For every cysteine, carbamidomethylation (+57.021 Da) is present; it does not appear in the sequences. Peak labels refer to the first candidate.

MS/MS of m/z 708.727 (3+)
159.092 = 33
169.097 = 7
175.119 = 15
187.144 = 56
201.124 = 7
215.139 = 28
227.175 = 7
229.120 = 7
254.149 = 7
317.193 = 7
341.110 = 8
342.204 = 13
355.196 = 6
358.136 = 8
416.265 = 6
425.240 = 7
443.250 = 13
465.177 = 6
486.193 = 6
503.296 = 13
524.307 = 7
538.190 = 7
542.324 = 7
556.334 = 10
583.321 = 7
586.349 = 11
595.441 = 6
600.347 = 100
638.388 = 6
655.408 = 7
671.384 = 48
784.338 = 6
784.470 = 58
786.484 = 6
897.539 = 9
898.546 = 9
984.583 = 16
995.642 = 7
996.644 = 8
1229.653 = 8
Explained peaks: 600.347 [y6]; 784.470 [y8]; 187.144 [a2]; 671.384 [y7]; 215.139 [b2]; 984.583 [y10]; 175.119 [y1]; 342.204 [int LLD]; 503.296 [y5]; 443.250 [b4]; 556.334 [b5]; 358.136 [int QDN]; 169.097 [int AP]; 229.120 [int LD]; 425.240 [b4-H2O]; 317.193 [y3]; 583.321 [y6-NH3]; 655.408 [b6]; 227.175 [int LL]; 201.124 [int SL]; 416.265 [y4]; 355.196 [int APSV]; 486.193 [int QDNQ]
Interpretation: TLLDLVQDNQSLLAPSVAAR [0.99]
PTMs: none
Calculated mass: 2123.1586 Da
Source protein: Mannose-6-phosphate isomerase (MMYC01_207417, A0A175VWM5)
Location: 67-86
Measured neutral mass: 2123.159 Da

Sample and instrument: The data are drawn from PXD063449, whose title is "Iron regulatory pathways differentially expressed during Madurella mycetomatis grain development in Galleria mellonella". The sample comes from Madurella mycetomatis. Conditions of this sample: strain: MM55; material: mycelia; treatment: iron limitation; time: 7 days; medium: iron-deplete yeast nitrogen base with glucose and glutamine, pH 6.5; extract: SDS lysate, FASP tryptic digest. The protein sample was treated with trypsin for digestion. Instrument: Q Exactive (fragmentation by HCD).